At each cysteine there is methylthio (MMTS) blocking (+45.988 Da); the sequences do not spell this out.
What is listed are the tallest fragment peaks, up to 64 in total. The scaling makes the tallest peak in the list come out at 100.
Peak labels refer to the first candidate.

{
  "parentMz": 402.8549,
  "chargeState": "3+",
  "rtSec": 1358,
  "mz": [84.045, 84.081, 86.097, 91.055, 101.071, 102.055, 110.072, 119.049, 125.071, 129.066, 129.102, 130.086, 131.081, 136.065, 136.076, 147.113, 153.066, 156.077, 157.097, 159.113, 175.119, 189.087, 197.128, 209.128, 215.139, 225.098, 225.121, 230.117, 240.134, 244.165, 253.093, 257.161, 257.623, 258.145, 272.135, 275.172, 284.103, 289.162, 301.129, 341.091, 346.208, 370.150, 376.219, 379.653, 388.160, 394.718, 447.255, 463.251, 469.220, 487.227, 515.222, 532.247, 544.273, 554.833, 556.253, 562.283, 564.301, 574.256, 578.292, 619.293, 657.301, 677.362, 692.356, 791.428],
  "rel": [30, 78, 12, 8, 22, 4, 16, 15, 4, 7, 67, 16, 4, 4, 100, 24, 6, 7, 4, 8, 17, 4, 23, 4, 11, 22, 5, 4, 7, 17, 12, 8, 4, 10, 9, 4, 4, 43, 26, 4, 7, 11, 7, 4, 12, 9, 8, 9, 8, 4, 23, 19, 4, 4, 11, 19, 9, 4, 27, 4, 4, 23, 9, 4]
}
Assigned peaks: y1 +R (175.119) | y2 +N (289.162) | y4 +QD (532.247) | b2 +YH (301.129) | b3 +S (388.160) | b4 +V (487.227) | b5 +S (574.256) | y2-NH3 (272.135) | y4-NH3 (515.222) | y4-H2O++ (257.623) | b3-H2O (370.150) | b4-H2O (469.220) | b5-H2O (556.253) | b6-H2O (657.301) | immonium Q-NH3 (84.045) | immonium Q (101.071) | immonium H (110.072) | immonium Y (136.076)
Peptide: YHSVSTQDNR, confident
Mods: none | Molecular formula: C49H75N17O19 | Calculated monoisotopic mass: 1205.5425 Da | Mass error: +0.3 ppm | Share of listed intensity explained: 40% | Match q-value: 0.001 | From protein: Putative nucleotide-sugar transporter YMD8 (YMD8, Q03697) | Location: 386-395 | Species: Saccharomyces cerevisiae | Precursor neutral mass: 1205.543 Da | Stretches of unproven order: Y1-H2, Q7-D8

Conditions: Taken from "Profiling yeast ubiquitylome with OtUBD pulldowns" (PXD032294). Taxonomy: Saccharomyces cerevisiae. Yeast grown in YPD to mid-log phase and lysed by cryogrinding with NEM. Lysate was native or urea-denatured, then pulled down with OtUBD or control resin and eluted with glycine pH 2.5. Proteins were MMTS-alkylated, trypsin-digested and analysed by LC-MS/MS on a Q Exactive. Sample details: material: whole cell lysate, affinity pulldown eluate; medium: YPD; time: mid-exponential phase. Digest: trypsin. Acquisition instrument: Q Exactive.